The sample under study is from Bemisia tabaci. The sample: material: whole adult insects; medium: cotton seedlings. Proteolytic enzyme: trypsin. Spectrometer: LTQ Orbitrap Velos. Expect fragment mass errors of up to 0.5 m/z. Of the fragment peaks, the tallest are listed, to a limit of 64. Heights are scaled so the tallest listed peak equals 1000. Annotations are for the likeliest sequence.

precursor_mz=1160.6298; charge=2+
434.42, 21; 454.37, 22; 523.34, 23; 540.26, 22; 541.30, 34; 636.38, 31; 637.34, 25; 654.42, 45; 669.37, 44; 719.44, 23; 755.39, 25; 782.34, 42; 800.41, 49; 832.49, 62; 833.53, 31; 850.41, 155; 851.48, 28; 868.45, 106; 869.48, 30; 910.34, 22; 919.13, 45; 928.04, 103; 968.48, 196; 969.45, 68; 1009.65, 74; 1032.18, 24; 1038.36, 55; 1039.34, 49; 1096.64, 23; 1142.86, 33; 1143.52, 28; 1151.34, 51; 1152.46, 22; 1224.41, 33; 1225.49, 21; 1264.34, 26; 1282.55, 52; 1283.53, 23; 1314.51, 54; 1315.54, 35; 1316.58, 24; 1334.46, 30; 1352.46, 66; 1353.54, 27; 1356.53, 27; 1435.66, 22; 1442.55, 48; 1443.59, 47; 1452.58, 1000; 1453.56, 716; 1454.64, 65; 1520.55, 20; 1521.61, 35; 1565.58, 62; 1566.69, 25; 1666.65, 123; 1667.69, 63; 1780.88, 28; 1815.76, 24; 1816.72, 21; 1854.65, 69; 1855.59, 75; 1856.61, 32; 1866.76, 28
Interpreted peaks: y7 800.41, y9 968.48, y14 1452.58, y15 1565.58, y16 1666.65, y18 1866.76, b6 541.30, b8 755.39, b9 868.45, b14 1352.46, b16 1520.55, b19 1815.76, y7-H2O 782.34, y14-NH3 1435.66, b7-H2O 636.38, b9-H2O 850.41, b14-H2O 1334.46, b9-H2O+i 851.48, b9+i 869.48, y9+i 969.45, b14+i 1353.54, y14+i 1453.56, y15+i 1566.69, y16+i 1667.69, b19+i 1816.72
Suggested sequence: AGEPVSITIPMAGQPAPVVAWTK, 90%
Mods: none
Molecular formula: C106H170N26O30S
Explained intensity: 66%
Cleavages seen: 8 of 22
From protein: non-specific serine/threonine protein kinase (BEMITA_LOCUS13833, A0A9P0AP93)
Neutral mass: 2319.245 Da
Order not fixed by the main ion series: A1-V5, P10-Q14, P15-A16, P17-V19, A20-K23